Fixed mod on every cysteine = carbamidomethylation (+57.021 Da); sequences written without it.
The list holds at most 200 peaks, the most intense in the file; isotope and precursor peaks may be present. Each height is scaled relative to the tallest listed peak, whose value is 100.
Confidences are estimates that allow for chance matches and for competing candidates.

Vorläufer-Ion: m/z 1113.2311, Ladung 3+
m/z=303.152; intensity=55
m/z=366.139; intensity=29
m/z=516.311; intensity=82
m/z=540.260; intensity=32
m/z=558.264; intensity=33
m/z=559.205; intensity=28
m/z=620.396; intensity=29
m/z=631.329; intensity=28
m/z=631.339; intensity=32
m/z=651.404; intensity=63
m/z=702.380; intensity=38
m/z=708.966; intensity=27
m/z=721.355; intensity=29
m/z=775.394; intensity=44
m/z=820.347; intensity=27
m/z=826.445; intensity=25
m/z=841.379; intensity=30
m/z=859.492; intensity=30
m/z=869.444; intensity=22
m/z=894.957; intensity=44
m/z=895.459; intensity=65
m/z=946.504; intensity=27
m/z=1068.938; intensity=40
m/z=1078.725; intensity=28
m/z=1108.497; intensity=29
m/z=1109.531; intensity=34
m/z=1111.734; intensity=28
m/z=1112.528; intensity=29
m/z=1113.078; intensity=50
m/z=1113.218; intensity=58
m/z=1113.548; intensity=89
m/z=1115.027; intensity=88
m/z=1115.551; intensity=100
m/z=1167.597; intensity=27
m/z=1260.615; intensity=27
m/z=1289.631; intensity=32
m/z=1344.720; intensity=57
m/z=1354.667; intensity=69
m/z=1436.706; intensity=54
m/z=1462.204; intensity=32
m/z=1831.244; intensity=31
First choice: LIVHSLFEEYLSVEELFNDNMLADVIER
Confidence: 90%
Calculated monoisotopic mass: 3336.6588 Da | Mass error: +3.8 ppm | Intensity explained: 28% | Observed mass: 3336.671 Da | Residues whose order the peaks leave open: L1-L11, S12-E15, N18-N20, M21-L22, V25-R28
Fragment annotation: 516.31 y4; 631.34 y5; 702.38 y6; 946.50 y8; 1289.63 y11; 1436.71 y12; 775.39 y13++; 1344.72 b11; 894.96 b15++; 895.46 b15++ iso1

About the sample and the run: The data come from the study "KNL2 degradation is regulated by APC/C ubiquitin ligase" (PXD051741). Source organism: Arabidopsis thaliana. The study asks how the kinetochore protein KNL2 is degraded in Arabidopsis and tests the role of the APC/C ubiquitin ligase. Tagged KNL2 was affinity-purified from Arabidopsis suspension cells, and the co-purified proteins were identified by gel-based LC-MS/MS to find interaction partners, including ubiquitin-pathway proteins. Experimental condition: extract: IgG bead affinity purification, in-gel tryptic digest. Protein digestion was performed with trypsin. Measurements were performed with maXis as the instrument.